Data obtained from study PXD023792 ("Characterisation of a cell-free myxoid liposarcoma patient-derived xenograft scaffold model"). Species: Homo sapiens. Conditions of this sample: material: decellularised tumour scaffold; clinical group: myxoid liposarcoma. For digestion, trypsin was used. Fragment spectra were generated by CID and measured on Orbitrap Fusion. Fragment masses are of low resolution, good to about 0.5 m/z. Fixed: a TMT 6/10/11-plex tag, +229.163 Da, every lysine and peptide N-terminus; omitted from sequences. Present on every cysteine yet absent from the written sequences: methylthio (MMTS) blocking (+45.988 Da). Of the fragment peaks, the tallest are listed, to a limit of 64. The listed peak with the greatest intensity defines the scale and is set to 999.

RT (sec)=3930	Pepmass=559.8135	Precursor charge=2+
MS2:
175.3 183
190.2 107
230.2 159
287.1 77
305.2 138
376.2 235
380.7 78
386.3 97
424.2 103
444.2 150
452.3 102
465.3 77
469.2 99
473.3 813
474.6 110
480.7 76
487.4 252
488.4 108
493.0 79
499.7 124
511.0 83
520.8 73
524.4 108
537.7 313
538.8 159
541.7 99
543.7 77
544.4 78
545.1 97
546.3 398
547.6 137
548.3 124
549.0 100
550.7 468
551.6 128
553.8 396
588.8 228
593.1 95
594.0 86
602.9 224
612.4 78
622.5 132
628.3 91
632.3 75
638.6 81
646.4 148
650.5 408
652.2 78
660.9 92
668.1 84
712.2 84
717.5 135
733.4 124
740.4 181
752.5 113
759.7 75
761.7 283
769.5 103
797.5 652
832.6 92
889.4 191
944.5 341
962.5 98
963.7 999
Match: GVTYFFR
Est. probability: 0.99
PTMs: only the fixed ones
Monoisotopic mass: 1117.6123 Da
Mass error: +0.1 ppm
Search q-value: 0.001
Species: Homo sapiens
Explained peaks: 175.3: y1 +R; 733.4: y5; 832.6: y6 +V; 287.1: b1 +G; 386.3: b2 +V; 487.4: b3 +T; 650.5: b4 +Y; 797.5: b5 +F; 944.5: b6 +F; 305.2: y2-NH3; 452.3: y3-NH3; 769.5: a5; 550.7: prec-H2O++; 488.4: b3 iso1